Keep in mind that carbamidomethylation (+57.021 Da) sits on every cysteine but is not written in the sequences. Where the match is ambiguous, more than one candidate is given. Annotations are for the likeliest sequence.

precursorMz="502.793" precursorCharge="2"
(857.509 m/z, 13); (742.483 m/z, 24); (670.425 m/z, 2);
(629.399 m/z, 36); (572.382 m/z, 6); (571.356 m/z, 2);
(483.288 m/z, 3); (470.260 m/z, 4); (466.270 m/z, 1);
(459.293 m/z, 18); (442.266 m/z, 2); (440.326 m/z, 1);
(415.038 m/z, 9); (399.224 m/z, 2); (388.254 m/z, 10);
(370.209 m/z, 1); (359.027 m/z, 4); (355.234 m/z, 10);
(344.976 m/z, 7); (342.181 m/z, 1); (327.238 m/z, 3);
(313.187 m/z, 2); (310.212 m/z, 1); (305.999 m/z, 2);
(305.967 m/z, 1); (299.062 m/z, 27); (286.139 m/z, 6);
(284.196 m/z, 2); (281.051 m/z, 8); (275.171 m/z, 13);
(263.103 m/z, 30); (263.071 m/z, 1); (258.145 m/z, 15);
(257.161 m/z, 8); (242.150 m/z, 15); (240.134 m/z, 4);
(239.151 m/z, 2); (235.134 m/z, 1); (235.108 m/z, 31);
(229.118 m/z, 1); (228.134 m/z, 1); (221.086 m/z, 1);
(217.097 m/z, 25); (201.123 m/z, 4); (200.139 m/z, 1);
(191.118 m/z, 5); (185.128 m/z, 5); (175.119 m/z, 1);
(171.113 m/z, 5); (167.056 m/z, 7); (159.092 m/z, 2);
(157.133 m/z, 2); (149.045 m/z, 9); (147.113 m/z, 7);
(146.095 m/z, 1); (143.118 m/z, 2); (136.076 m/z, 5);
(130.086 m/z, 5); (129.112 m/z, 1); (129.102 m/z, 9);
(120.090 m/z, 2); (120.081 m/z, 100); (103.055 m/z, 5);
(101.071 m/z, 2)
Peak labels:
imm. Q: 101.07
imm. F: 120.08
y1-H2O: 129.10
y1-NH3: 130.09
int LG-CO: 143.12
y1: 147.11
int IA-CO: 157.13
int LG: 171.11
int IA: 185.13
int DL-CO: 201.12
int DL: 229.12
a2: 235.11
int LQ: 242.15
y2-H2O: 257.16
y2-NH3: 258.15
b2: 263.10
y2: 275.17
int LGI: 284.20
int DLG: 286.14
int ALQ: 313.19
int LGIA: 355.23
y3: 388.25
int DLGI: 399.22
y4-NH3: 442.27
y4: 459.29
y5: 572.38
y6: 629.40
y7: 742.48
y8: 857.51
Top hit: FDLGIALQK
Confidence: 99%
Mods: none; Molecular formula: C47H77N11O13; Theoretical neutral mass: 1003.5702 Da; Bonds covered: 8 of 8; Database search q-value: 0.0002; From protein: Valine--tRNA ligase (valS, Q180A1); Protein positions: 634-642; Precursor neutral mass: 1003.571 Da

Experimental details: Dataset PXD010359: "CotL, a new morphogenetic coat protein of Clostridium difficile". The sample comes from Clostridioides difficile 630. Experimental condition: strain: 630; material: spores; extract: total spore proteins, urea 8 M. Proteins were digested with trypsin. Fragmentation: HCD; instrument: Q Exactive HF.